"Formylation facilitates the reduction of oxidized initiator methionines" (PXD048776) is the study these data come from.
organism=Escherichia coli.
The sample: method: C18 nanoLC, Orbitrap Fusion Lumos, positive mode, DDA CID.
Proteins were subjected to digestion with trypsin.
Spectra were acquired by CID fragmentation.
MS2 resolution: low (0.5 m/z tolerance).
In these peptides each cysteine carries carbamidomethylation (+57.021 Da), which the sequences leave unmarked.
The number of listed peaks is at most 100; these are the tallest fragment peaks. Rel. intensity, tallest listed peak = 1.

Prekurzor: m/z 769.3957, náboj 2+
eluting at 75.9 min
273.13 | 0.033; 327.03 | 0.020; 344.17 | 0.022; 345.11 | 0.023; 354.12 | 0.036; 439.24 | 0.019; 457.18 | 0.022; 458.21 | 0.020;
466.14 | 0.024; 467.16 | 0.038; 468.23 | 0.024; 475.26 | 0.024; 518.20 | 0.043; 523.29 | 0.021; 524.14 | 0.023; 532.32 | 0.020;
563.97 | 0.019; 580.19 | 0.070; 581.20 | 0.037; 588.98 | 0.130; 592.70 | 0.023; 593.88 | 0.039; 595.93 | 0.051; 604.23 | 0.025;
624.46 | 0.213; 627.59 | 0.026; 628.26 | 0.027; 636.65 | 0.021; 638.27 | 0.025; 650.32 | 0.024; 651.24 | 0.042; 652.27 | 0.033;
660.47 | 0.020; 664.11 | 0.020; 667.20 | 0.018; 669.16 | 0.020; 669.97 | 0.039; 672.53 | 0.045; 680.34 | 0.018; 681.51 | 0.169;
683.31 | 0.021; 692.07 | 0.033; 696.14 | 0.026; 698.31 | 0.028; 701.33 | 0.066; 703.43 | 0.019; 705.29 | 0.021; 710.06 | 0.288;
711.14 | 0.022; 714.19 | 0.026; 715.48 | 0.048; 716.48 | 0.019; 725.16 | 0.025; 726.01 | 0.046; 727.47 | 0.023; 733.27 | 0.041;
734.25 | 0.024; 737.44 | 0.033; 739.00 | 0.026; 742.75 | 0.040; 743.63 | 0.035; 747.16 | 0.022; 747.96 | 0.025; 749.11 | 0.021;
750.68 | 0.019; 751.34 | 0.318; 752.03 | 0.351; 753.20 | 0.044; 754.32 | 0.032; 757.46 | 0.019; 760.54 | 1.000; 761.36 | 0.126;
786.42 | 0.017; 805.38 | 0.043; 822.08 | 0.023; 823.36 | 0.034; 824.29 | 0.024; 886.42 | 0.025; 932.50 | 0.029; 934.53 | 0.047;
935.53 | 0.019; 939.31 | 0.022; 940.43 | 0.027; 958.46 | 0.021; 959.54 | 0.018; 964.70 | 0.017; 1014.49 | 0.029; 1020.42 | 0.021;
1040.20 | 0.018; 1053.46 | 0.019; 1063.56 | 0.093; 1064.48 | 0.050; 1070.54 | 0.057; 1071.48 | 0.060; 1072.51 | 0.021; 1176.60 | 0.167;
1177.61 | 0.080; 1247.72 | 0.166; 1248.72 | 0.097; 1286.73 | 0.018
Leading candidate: HPLAVSSLEELANGT
How sure: 99%
PTMs: none; Theoretical neutral mass: 1536.7784 Da; Mass error: -1.0 ppm; Backbone bonds with an ion: 8 of 14; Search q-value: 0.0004; Taxon: Escherichia coli; Precursor neutral mass: 1536.777 Da; Residues the ladder does not order: H1-V5, S6-L8
Labelled peaks: 760.54 = precursor-18^2 | 710.06 = b(14)^2 | 624.46 = b(12)^2 | 681.51 = b(13)^2 | 1176.60 = b(11) | 1247.72 = b(12) | 588.98 = b(11)^2 | 1248.72 = b(12) iso1 | 1063.56 = b(10) | 1177.61 = b(11) iso1 | 1064.48 = b(10) iso1 | 934.53 = b(9) | 805.38 = b(8) | 733.27 = y(7) | 273.13 = y(3)-18 | 604.23 = y(6) | 734.25 = y(7) iso1 | 475.26 = y(5) | 345.11 = y(4)-17 | 344.17 = y(4)-18 | 1020.42 = y(10) | 935.53 = b(9) iso1